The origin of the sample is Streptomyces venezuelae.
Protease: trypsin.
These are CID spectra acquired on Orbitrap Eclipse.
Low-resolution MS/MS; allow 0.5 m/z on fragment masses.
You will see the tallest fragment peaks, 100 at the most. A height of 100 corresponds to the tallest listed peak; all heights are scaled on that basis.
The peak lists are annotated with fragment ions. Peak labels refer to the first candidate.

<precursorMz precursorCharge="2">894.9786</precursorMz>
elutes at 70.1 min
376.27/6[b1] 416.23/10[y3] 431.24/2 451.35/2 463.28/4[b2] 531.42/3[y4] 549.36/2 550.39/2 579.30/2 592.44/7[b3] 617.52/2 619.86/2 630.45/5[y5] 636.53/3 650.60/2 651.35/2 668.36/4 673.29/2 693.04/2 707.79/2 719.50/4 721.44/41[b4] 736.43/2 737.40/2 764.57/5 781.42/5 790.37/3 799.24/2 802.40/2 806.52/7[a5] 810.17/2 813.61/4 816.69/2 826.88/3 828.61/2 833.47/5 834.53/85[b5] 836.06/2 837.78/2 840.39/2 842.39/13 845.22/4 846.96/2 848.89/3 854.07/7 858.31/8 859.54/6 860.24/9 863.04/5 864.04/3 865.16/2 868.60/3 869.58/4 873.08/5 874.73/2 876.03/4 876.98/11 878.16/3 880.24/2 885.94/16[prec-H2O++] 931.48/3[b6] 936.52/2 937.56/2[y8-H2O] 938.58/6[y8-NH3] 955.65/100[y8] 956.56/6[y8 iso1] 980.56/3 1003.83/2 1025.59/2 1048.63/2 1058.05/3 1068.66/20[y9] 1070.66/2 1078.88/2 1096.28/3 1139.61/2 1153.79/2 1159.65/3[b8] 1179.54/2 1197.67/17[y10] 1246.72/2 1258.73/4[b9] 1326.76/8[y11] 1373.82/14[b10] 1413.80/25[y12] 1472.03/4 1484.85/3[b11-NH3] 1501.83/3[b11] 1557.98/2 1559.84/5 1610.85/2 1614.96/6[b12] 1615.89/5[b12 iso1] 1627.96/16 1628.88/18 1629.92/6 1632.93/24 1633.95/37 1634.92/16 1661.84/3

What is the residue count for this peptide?
The peptide has 13 residues.

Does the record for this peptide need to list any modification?
Yes. To report: a TMTpro tag on the N-terminus.

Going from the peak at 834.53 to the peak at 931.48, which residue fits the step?
Gap of 96.95 observed, consistent with residue mass 97.05 for proline (P).

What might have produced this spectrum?
[TMTpro]-ASEELPPMVDQIR
Assignment confidence: firm, 99%

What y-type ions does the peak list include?
y3, y4, y5, y8, y9, y10, y11 and y12.

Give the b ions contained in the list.
b1, b2, b3, b4, b5, b6, b8, b9, b10, b11 and b12.

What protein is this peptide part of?
Gamma-aminobutyraldehyde dehydrogenase (DEJ51_24360, A0A5P2DPD1), residues 103 to 115 (not unique: other genes encoding it, 1).

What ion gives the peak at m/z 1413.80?
The ion y12 gives the peak at m/z 1413.80; it corresponds to the last 12 residues (SEELPPMVDQIR), charge 1+.